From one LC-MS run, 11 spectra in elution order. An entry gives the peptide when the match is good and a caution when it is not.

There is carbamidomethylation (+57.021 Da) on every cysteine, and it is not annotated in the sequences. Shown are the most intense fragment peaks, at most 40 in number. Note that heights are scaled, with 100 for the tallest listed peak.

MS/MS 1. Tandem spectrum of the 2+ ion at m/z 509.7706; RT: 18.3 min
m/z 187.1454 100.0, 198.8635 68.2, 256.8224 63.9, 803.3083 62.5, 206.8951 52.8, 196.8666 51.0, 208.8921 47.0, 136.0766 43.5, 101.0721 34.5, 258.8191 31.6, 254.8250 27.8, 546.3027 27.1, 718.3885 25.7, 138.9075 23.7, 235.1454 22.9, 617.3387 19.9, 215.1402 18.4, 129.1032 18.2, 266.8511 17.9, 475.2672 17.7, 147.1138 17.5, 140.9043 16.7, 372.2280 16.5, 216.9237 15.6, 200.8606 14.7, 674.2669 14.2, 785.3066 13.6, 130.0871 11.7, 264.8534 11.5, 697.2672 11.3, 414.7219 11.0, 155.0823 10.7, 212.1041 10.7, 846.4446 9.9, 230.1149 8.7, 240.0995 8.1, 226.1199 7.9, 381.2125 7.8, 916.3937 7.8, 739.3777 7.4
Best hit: ATQTAASAAAR, probability 90%
Bonds covered: 5 of 10 | Cleavage: one end was not made by the enzyme
Marked peaks: imm. Q 101.0721; b2-H2O 155.0823; y9-H2O++ 414.7219; y5 475.2672; y6 546.3027; y7 617.3387; y8 718.3885; y9 846.4446

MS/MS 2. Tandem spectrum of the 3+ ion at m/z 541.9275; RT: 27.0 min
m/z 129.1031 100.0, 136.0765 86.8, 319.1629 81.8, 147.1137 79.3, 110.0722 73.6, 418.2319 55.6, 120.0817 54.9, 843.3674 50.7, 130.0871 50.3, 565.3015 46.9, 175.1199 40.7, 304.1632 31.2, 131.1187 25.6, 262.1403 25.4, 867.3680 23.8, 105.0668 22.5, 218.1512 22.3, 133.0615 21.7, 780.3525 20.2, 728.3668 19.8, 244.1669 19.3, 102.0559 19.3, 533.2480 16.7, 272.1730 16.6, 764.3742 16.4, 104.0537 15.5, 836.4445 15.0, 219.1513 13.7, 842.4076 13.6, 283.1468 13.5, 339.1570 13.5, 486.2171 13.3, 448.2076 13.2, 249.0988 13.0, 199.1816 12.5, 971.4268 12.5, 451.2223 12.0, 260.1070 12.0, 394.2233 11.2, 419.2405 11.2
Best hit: KQHENGSNYFVGDK at M+1, probability 99%
Bonds covered: 8 of 13
Marked peaks: imm. E 102.0559; imm. H 110.0722; imm. F 120.0817; y1-H2O 129.1031; y1-NH3 130.0871; imm. Y 136.0765; y1 147.1137; y2 262.1403; y3 319.1629; b6-NH3++ 339.1570; b3 394.2233; y4 418.2319; b8++ 448.2076; y5 565.3015; y6 728.3668; y7 842.4076

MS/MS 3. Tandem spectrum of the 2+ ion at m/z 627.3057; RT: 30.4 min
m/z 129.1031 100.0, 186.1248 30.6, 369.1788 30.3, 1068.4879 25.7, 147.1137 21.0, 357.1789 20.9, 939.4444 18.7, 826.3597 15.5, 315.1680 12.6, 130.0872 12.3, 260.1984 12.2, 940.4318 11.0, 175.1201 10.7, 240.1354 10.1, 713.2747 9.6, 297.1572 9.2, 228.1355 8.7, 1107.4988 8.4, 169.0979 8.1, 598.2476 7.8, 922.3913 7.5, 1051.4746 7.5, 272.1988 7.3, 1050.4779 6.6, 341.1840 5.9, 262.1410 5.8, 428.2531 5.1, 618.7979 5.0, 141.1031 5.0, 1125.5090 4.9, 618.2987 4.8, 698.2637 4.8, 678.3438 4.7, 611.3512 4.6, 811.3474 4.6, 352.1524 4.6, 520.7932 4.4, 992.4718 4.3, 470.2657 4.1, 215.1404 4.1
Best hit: GKELLDEANDK plus a sodium ion in place of a proton (+21.982 Da), site not determined, probability 90%
Marked peaks: y1-H2O 129.1031; y1-NH3 130.0872; y1 147.1137; b2-NH3 169.0979; b2 186.1248; y2 262.1410; b3-H2O 297.1572; b3 315.1680; b4 428.2531; y5 598.2476; p-H2O++ 618.2987; p-NH3++ 618.7979; y6 713.2747; y7 826.3597; y8 939.4444; b9 992.4718; y9-H2O 1050.4779; y9-H2O iso1 1051.4746; y9 1068.4879; b10 1107.4988

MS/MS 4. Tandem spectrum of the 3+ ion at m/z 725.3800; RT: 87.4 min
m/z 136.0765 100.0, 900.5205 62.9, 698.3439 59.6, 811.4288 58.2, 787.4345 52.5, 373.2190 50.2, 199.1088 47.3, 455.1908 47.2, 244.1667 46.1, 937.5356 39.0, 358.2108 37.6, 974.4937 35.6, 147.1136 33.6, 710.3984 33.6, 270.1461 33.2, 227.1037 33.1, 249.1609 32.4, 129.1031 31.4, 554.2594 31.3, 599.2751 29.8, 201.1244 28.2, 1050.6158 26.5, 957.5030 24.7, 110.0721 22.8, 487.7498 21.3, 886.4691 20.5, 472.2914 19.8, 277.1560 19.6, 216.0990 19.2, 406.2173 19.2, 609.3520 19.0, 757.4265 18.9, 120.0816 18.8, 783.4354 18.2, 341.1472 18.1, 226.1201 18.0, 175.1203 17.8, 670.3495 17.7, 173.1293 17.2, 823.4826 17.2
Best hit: RCPGQVIYLEAEATNINPK at M+1, probability 99%
Bonds covered: 10 of 18
Marked peaks: y1-H2O 129.1031; imm. Y 136.0765; y1 147.1136; TN internal 216.0990; b4-H2O++ 227.1037; y2 244.1667; IY-CO internal 249.1609; IY internal 277.1560; y3 358.2108; b7++ 406.2173; b8++ 487.7498; b5 599.2751; a6 670.3495; b6 698.3439; y7 757.4265; a7 783.4354; b7 811.4288; y8 886.4691; y9 957.5030; b8 974.4937

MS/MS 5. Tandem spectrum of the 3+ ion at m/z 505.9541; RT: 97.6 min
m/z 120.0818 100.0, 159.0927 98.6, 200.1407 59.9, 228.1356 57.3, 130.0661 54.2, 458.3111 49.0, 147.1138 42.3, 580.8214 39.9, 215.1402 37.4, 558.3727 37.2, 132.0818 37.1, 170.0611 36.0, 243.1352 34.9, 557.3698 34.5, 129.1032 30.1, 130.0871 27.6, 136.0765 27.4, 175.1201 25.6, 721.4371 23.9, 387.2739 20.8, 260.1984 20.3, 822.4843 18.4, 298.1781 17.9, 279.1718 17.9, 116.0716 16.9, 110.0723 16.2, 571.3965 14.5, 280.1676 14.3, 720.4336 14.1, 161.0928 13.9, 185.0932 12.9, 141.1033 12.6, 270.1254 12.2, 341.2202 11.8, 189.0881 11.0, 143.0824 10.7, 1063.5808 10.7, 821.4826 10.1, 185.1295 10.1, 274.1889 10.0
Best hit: IEIPAGEVIAPGSIK with a sodium ion in place of a proton (+21.982 Da) (unlocalised), probability 40%
Marked peaks: y1-H2O 129.1032; y1-NH3 130.0871; y1 147.1138; a2 215.1402; b2 243.1352; y2 260.1984; y12++ 580.8214; y11 1063.5808

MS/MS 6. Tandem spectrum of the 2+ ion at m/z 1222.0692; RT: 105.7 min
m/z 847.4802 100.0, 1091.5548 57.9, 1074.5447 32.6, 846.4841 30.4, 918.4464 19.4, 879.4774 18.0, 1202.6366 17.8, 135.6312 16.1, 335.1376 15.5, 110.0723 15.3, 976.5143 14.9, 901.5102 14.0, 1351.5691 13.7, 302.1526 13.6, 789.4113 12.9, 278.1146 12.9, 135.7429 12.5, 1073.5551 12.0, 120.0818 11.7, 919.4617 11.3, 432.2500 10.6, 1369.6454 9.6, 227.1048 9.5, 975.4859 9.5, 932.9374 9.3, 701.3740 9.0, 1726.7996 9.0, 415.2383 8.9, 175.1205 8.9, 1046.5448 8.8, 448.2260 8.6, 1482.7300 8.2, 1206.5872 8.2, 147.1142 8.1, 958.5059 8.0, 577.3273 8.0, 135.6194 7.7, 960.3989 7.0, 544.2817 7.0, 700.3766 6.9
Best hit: NYGLMHEDIYDPDYNINISR at M+1, probability 99%
Bonds covered: 10 of 19
Marked peaks: imm. H 110.0723; y1 175.1205; b2 278.1146; GLM internal 302.1526; b3 335.1376; b4 448.2260; y7 879.4774; b8 960.3989; y9-H2O 1073.5551; y9-NH3 1074.5447; y9 1091.5548; y10 1206.5872; b11 1351.5691; y11 1369.6454; y12 1482.7300; y14 1726.7996

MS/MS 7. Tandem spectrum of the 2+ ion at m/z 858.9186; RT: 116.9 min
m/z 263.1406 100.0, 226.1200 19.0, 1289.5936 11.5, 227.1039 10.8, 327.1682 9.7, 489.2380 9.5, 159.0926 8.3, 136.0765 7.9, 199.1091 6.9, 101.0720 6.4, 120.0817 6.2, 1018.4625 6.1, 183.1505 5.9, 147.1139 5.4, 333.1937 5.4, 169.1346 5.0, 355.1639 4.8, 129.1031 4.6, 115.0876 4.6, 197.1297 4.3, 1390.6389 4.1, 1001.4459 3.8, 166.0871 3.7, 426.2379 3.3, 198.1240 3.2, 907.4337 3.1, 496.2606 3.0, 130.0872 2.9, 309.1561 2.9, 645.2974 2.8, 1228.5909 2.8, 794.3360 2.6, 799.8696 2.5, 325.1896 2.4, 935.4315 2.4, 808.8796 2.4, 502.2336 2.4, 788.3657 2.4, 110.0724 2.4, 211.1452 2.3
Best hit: APTFTNSNGQPIPEPF, probability 75%
Marked peaks: imm. Q 101.0720; imm. F 120.0817; y1 166.0871; PI-CO internal 183.1505; QP-CO internal 198.1240; PT internal 199.1091; PI internal 211.1452; QP internal 226.1200; PE internal 227.1039; y2 263.1406; y4 489.2380; b10-NH3 1001.4459; b10 1018.4625; b12 1228.5909

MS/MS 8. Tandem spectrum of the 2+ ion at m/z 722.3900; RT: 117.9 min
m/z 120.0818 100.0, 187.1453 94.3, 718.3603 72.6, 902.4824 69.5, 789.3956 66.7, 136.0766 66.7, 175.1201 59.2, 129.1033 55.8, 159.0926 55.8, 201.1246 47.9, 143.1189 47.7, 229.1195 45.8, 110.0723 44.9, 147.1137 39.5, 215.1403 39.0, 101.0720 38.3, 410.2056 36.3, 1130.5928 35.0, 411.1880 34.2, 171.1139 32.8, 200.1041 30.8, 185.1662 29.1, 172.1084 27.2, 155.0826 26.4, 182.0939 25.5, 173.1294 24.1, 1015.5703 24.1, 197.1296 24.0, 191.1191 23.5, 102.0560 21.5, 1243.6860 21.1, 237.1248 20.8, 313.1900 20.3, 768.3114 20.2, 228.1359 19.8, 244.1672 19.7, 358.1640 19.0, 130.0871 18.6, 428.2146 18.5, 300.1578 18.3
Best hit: QALDILAPVMSER at M+1, probability 99%
Bonds covered: 7 of 12
Marked peaks: a1 101.0720; imm. E 102.0560; a2 172.1084; y1 175.1201; b2-H2O 182.0939; b2 200.1041; ALD internal 300.1578; b3 313.1900; b4-H2O 410.2056; b4-NH3 411.1880; b4 428.2146; y6 718.3603; y7 789.3956; y8 902.4824; y9 1015.5703; y10 1130.5928; y11 1243.6860

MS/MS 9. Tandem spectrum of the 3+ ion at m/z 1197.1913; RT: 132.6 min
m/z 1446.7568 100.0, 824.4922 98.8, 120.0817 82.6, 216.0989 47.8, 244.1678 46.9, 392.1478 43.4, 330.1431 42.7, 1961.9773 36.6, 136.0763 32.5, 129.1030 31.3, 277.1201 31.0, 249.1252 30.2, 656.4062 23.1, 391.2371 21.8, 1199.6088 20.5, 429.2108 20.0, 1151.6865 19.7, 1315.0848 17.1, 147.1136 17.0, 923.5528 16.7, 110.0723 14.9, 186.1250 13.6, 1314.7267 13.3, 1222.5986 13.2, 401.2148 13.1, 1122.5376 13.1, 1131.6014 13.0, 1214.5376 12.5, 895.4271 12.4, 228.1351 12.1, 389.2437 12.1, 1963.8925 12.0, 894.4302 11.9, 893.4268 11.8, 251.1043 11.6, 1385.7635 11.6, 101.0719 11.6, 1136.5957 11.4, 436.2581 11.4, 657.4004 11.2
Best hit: FEDYNQYTVSYFWDKEDEEDDHLEVFPK at M+2, probability 40%; or FEDYN[+0.9840]QYTVSYFWDKEDEEDDHLEVFPK at M+1, probability 15%
Marked peaks (first sequence): imm. Q 101.0719; imm. H 110.0723; imm. F 120.0817; y1-H2O 129.1030; imm. Y 136.0763; y1 147.1136; y2 244.1678; a2 249.1252; b2 277.1201; y3 391.2371; b3 392.1478; y19++ 1214.5376

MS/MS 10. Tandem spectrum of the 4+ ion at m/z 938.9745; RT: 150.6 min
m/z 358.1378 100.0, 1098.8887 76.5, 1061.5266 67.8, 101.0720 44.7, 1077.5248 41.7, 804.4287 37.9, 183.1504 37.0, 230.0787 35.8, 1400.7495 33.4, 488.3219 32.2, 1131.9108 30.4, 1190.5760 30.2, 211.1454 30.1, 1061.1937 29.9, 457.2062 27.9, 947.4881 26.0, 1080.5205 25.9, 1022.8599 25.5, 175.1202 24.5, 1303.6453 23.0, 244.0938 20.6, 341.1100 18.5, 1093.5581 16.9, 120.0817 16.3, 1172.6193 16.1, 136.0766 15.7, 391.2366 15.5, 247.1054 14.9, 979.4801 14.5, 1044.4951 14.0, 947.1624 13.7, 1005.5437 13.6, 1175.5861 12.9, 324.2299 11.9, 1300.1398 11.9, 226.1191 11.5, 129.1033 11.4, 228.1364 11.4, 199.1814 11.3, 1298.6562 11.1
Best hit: NDQVLDNLSRPQLVAMCNYMNLRPFGTDSILR at M+2, probability 80%
Marked peaks: imm. Q 101.0720; imm. F 120.0817; imm. Y 136.0766; y1 175.1202; PQ internal 226.1191; QV internal 228.1364; b2 230.0787; DQ internal 244.0938; b3-NH3 341.1100; b3 358.1378; b4 457.2062; y4 488.3219; y9 1005.5437; y26+++ 1022.8599; y17++ 1044.4951; y27+++ 1061.1937; y27+++ iso1 1061.5266; y28+++ 1098.8887; y29+++ 1131.9108; y22++ 1298.6562

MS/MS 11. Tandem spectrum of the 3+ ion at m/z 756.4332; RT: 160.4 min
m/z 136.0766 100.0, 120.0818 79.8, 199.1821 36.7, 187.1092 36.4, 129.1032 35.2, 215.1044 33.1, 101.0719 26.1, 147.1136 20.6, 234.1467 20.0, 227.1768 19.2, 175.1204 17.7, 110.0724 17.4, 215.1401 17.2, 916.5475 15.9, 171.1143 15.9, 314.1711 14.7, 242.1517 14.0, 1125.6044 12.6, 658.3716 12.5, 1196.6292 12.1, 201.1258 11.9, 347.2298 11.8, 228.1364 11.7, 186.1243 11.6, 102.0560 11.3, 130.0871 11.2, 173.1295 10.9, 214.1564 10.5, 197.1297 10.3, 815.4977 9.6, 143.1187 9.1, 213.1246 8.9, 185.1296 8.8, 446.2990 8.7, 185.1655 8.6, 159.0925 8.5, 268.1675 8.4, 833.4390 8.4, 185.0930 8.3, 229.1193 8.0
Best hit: IIFDKLESIYQTGAQIVLSK at M+1, probability 90%
Bonds covered: 7 of 19
Marked peaks: imm. Q 101.0719; imm. E 102.0560; imm. F 120.0818; y1-H2O 129.1032; y1-NH3 130.0871; imm. Y 136.0766; y1 147.1136; SI-CO internal 173.1295; a2 199.1821; SI internal 201.1258; QI-CO internal 214.1564; y4-NH3++ 215.1401; b2 227.1768; y2 234.1467; QI internal 242.1517; y3 347.2298; y4 446.2990; y8 815.4977; y9 916.5475

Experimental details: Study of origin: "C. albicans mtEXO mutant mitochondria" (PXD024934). Species: Candida albicans. Sample details: material: isolated mitochondria; extract: FASP trypsin digest. The enzyme used for digestion was trypsin. Acquisition: HCD on LTQ Orbitrap Elite.